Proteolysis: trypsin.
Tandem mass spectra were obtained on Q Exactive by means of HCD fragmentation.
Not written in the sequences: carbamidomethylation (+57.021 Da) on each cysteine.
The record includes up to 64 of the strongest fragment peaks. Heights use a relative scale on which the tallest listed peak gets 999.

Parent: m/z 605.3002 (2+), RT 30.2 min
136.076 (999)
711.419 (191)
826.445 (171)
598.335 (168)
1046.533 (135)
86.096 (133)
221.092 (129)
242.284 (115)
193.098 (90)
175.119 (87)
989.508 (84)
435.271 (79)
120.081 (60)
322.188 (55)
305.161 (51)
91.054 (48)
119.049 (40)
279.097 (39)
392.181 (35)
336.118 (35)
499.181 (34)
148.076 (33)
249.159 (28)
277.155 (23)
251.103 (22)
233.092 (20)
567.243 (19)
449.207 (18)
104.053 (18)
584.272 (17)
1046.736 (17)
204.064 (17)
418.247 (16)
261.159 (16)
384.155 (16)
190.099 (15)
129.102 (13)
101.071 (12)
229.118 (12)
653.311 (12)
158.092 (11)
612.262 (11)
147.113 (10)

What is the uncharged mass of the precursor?
Computed: 1208.586 Da. Method: (m/z − 1.00728) × 2.

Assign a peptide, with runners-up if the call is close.
YGYDLYIFR, probability 99%

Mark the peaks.
Imm-Y 136.076
y5 711.419
y6 826.445
y4 598.335
y8 1046.533
Imm-L/I 86.096
b2 221.092
a2 193.098
y1 175.119
y7 989.508
y3 435.271
Imm-F 120.081
y2 322.188
y2-NH3 305.161
int YD 279.097
int YDL 392.181
int GYD 336.118
b4 499.181
int LY-CO 249.159
int LY 277.155
int YD-CO 251.103
a5 584.272
y3-NH3 418.247
int IF 261.159
b3 384.155
int DL 229.118
y1-NH3 158.092
b5 612.262

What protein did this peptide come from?
(thale cress) hypothetical protein (At1g21090, A0A7G2DWB4, Arabidopsis thaliana), residues 57 to 65; it is shared, with other genes numbering 4.

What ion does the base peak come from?
The ion observed at m/z 136.076 is Imm-Y. It represents the immonium ion of tyrosine.